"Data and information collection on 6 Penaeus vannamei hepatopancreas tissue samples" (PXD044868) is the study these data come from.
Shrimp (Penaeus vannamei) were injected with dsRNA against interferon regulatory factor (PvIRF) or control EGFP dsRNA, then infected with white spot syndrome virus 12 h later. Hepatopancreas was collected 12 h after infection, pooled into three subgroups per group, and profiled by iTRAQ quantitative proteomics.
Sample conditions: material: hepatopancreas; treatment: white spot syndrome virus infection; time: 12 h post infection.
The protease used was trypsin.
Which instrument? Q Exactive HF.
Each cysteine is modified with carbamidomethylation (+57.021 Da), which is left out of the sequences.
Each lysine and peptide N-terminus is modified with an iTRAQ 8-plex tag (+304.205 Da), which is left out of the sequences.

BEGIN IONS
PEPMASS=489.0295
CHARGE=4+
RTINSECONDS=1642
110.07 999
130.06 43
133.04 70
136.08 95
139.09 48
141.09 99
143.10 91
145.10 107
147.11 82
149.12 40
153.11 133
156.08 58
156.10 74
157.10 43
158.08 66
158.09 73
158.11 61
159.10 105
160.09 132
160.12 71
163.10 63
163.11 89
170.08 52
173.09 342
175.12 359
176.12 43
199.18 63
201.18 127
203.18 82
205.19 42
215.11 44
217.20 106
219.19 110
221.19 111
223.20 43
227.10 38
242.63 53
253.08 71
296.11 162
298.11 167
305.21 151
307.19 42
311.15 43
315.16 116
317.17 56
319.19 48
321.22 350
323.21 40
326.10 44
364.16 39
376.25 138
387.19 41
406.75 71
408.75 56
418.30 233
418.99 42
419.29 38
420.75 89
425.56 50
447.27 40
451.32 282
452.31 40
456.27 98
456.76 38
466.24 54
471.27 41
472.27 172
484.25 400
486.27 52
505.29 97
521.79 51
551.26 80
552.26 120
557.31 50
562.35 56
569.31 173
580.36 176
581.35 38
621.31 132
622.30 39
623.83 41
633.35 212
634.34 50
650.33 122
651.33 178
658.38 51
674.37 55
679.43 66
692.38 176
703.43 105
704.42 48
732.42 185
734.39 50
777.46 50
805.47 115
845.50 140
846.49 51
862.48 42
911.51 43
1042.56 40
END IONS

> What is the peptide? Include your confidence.
LIGDHAPEHVEK
P(correct): 0.99

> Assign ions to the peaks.
110.07 [H immonium], 408.75 [y4²⁺], 418.30 [b1], 420.75 [b5²⁺], 425.56 [b9³⁺], 447.27 [b6-H2O²⁺], 451.32 [y1], 456.27 [b6²⁺], 521.79 [y6²⁺], 557.31 [y7²⁺], 562.35 [y2-H2O], 569.31 [b8²⁺], 580.36 [y2], 679.43 [y3], 703.43 [b4], 911.51 [b6], 1042.56 [y6]